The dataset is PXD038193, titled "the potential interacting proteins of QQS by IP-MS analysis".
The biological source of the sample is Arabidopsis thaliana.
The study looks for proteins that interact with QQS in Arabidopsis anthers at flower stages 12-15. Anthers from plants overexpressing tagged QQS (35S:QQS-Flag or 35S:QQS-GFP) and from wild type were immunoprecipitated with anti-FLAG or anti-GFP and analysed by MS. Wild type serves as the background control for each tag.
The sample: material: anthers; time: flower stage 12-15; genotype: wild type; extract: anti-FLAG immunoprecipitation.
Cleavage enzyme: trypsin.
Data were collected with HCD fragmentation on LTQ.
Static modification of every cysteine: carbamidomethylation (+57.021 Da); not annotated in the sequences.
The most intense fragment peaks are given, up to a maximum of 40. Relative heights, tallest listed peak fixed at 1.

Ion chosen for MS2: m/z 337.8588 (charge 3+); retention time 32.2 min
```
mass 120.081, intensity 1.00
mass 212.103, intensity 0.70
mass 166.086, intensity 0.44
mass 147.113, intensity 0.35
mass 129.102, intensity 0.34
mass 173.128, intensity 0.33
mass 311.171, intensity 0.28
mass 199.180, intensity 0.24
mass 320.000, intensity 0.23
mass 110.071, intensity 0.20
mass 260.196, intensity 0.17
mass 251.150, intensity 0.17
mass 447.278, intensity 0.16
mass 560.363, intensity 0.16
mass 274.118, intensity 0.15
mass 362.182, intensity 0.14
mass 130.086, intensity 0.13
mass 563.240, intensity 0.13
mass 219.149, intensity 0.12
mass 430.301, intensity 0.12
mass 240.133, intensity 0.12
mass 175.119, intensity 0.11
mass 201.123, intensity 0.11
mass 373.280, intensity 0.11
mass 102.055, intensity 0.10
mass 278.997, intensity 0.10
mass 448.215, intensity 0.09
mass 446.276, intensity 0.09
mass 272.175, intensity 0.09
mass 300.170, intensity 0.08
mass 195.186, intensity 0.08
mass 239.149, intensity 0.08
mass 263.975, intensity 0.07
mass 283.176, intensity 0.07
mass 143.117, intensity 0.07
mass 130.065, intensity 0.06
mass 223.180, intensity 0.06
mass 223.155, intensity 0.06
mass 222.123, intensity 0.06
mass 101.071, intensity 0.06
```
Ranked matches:
#1 KQPEIHLF [low]
#2 HLCLDLLK [very low]
Neutral mass: 1010.555 Da
Matched peaks under the best match:
```
mass 120.081, intensity 1.00, ann b2-H2O^2
mass 212.103, intensity 0.70, ann unassigned
mass 166.086, intensity 0.44, ann y1
mass 147.113, intensity 0.35, ann unassigned
mass 129.102, intensity 0.34, ann unassigned
mass 173.128, intensity 0.33, ann unassigned
mass 311.171, intensity 0.28, ann unassigned
mass 199.180, intensity 0.24, ann unassigned
mass 320.000, intensity 0.23, ann unassigned
mass 110.071, intensity 0.20, ann immonium H
mass 260.196, intensity 0.17, ann unassigned
mass 251.150, intensity 0.17, ann unassigned
mass 447.278, intensity 0.16, ann unassigned
mass 560.363, intensity 0.16, ann unassigned
mass 274.118, intensity 0.15, ann unassigned
mass 362.182, intensity 0.14, ann unassigned
mass 130.086, intensity 0.13, ann unassigned
mass 563.240, intensity 0.13, ann unassigned
mass 219.149, intensity 0.12, ann unassigned
mass 430.301, intensity 0.12, ann unassigned
mass 240.133, intensity 0.12, ann b2-NH3
mass 175.119, intensity 0.11, ann unassigned
mass 201.123, intensity 0.11, ann unassigned
mass 373.280, intensity 0.11, ann unassigned
mass 102.055, intensity 0.10, ann immonium E
mass 278.997, intensity 0.10, ann unassigned
mass 448.215, intensity 0.09, ann unassigned
mass 446.276, intensity 0.09, ann unassigned
mass 272.175, intensity 0.09, ann unassigned
mass 300.170, intensity 0.08, ann unassigned
mass 195.186, intensity 0.08, ann unassigned
mass 239.149, intensity 0.08, ann b2-H2O
mass 263.975, intensity 0.07, ann unassigned
mass 283.176, intensity 0.07, ann unassigned
mass 143.117, intensity 0.07, ann unassigned
mass 130.065, intensity 0.06, ann unassigned
mass 223.180, intensity 0.06, ann unassigned
mass 223.155, intensity 0.06, ann unassigned
mass 222.123, intensity 0.06, ann unassigned
mass 101.071, intensity 0.06, ann immonium Q
```